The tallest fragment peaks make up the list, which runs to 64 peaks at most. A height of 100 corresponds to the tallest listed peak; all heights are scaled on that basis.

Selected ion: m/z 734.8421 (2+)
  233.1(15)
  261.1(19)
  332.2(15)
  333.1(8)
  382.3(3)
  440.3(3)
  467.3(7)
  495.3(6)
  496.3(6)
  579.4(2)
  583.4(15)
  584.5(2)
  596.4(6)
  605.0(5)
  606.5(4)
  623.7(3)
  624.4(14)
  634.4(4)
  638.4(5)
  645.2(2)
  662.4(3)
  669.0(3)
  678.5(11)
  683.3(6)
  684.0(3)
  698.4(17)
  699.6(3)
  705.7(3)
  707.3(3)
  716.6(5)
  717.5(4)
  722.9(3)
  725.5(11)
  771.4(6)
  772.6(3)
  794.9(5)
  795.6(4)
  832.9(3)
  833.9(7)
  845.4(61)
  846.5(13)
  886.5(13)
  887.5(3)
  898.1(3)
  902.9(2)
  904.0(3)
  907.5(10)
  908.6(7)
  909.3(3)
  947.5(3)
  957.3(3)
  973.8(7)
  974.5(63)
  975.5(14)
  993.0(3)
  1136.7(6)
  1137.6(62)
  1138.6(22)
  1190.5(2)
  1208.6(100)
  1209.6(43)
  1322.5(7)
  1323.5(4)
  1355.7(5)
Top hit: LFAYEFDSYWK (prob. 0.99)
Mods: none; Elemental formula: C74H93N13O19; Precursor mass error: -1.0 ppm; Protein: Glucose-1-phosphate adenylyltransferase (glgC, A0A1M5XXM6); Location: 232-242; Order not fixed by the main ion series: Y9-W10
What each peak is:
* 233.1 = a2+
* 261.1 = b2+
* 332.2 = b3+
* 467.3 = a4+
* 495.3 = b4+
* 496.3 = y3+
* 583.4 = y4+
* 584.5 = y4+ isotope
* 605.0 = y9++
* 606.5 = b5-H2O+
* 624.4 = b5+
* 678.5 = y10++
* 698.4 = y5+
* 771.4 = b6+
* 845.4 = y6+
* 846.5 = y6+ isotope
* 886.5 = b7+
* 887.5 = b7+ isotope
* 974.5 = y7+
* 975.5 = y7+ isotope
* 1137.6 = y8+
* 1138.6 = y8+ isotope
* 1190.5 = y9-H2O+
* 1208.6 = y9+
* 1209.6 = y9+ isotope
* 1322.5 = b10+
* 1323.5 = b10+ isotope
* 1355.7 = y10+

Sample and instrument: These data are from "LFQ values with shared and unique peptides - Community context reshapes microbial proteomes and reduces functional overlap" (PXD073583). Sample conditions: medium: YCFA medium. The proteins had been digested by trypsin. Fragmentation mode: CID. Expect fragment mass errors of up to 0.5 m/z.